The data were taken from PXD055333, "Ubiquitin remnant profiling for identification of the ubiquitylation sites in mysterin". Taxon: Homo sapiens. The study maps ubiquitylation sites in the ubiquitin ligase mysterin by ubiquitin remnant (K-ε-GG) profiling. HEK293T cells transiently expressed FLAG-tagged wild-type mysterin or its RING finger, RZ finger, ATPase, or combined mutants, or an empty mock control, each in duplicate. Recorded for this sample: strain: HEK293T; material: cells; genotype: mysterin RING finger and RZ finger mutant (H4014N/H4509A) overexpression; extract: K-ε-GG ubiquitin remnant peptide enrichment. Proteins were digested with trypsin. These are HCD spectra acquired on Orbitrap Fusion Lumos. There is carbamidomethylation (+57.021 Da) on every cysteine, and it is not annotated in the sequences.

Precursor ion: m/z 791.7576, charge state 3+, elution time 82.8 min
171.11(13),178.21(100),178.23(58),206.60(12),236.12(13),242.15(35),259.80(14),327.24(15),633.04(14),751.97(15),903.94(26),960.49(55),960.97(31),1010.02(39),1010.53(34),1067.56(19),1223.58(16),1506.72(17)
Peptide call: GLALVLSNVHFTGEK[GG]ELEFR
Confidence in the match: 90%
Mods: a diglycine remnant of ubiquitin on K15; Monoisotopic mass: 2372.2488 Da; Mass error: +0.9 ppm; Bonds covered: 6 of 19; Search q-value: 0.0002; Protein match: Caspase-2 (CASP2, P42575); Position in protein: 200-219; Species: Homo sapiens; Residues the ladder does not order: G1-L2, S7-V9, H10-R20
Fragment annotation:
mz,ion
171.11,b2
242.15,b3
903.94,y14²⁺
960.49,y15²⁺
1010.02,y16²⁺
1506.72,y11